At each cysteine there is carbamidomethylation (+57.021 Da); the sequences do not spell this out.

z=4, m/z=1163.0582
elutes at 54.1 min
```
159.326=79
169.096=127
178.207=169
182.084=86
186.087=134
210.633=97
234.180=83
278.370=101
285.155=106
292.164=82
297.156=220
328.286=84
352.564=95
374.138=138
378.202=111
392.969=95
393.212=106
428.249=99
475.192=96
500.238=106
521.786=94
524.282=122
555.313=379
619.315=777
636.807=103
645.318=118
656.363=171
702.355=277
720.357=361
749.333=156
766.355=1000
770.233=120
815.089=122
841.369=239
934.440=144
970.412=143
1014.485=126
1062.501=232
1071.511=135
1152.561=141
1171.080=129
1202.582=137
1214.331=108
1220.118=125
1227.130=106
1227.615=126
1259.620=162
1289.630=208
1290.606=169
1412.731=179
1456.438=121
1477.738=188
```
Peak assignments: 766.355 = b6 | 619.315 = b5 | 555.313 = y5-64 | 720.357 = y6 | 702.355 = y6-18 | 1062.501 = b9 | 297.156 = internal-PAQ | 1289.630 = b11 | 1412.731 = y13-64 | 656.363 = y6-64 | 749.333 = b6-17 | 934.440 = b8 | 374.138 = internal-PEM[+15.9949] | 1202.582 = y20^2 | 186.087 = internal-AN | 169.096 = internal-PA | 524.282 = internal-PAQNL | 645.318 = b11^2 | 378.202 = internal-LTY | 285.155 = internal-ANV | 393.212 = y3 | 636.807 = b11-17^2 | 428.249 = internal-NVLT | 475.192 = internal-NNVM[+15.9949] | 292.164 = b2
Ranked matches:
1. KYNNVM[+15.9949]PAQNLSDDEIANVLTYIYNSWGNNKTEITPEM[+15.9949]VK, probability 0.60
2. another sequence or form, probability 0.40
Measured neutral mass: 4648.204 Da

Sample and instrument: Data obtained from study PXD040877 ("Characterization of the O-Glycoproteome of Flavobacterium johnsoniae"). Sample source (organism): Flavobacterium johnsoniae UW101. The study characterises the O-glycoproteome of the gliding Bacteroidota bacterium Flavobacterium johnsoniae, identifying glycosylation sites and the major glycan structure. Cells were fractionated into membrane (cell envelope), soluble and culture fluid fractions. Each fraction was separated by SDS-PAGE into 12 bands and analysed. Experimental condition: strain: UW101; extract: SDS-PAGE gel bands, trypsin digest. Protein cleavage by trypsin. Analysis was carried out on Orbitrap Fusion Lumos.